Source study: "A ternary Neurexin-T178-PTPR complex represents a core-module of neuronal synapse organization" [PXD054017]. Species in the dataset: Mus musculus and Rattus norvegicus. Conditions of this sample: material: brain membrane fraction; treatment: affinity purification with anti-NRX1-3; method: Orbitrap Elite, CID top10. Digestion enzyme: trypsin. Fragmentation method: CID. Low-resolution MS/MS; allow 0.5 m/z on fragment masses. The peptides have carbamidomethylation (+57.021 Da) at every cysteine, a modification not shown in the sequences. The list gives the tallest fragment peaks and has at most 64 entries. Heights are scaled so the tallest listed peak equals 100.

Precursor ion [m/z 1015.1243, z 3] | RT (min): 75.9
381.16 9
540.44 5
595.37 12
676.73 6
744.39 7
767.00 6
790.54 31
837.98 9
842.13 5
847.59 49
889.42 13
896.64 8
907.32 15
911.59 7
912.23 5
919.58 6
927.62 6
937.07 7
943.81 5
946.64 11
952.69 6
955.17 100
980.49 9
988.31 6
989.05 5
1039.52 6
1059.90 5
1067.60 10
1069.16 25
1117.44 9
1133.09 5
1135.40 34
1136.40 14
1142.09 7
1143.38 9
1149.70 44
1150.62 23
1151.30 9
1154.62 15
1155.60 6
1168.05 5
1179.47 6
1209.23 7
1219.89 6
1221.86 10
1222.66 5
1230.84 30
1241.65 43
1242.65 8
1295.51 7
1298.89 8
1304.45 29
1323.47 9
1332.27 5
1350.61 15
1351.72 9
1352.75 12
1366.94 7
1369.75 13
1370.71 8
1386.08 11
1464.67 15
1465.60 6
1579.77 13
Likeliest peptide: GSEYFCYDLSQNPIQSSS[Formyl]DEITLSFK
Conf.: 50%
Alternatives: GSEYFCYDLSQNPIQSS[Formyl]SDEITLSFK, 25%; GSEYFCYDLSQNPIQSSSDEIT[Formyl]LSFK, 5%
The peaks do not settle the modification site.
Observed mass: 3042.351 Da
Fragment assignments (best match): y3 at 381.16 | y5 at 595.37 | y8 at 952.69 | y9 at 1067.60 | y10 at 1154.62 | y11 at 1241.65 | y12 at 1369.75 | y14 at 1579.77 | y14^2 at 790.54 | y15^2 at 847.59 | y16^2 at 911.59 | y17^2 at 955.17 | y19^2 at 1069.16 | y21^2 at 1230.84 | y22^2 at 1304.45 | y23^2 at 1386.08 | b6 at 744.39 | b7 at 907.32 | b9 at 1135.40 | b11 at 1350.61 | b12 at 1464.67 | b14^2 at 837.98 | b17^2 at 989.05 | b23^2 at 1332.27 | y12-NH3 at 1352.75 | y21-H2O^2 at 1221.86 | b7-H2O at 889.42 | b9-H2O at 1117.44 | b9 13C at 1136.40 | y10 13C at 1155.60 | y11 13C at 1242.65 | y12 13C at 1370.71 | b12 13C at 1465.60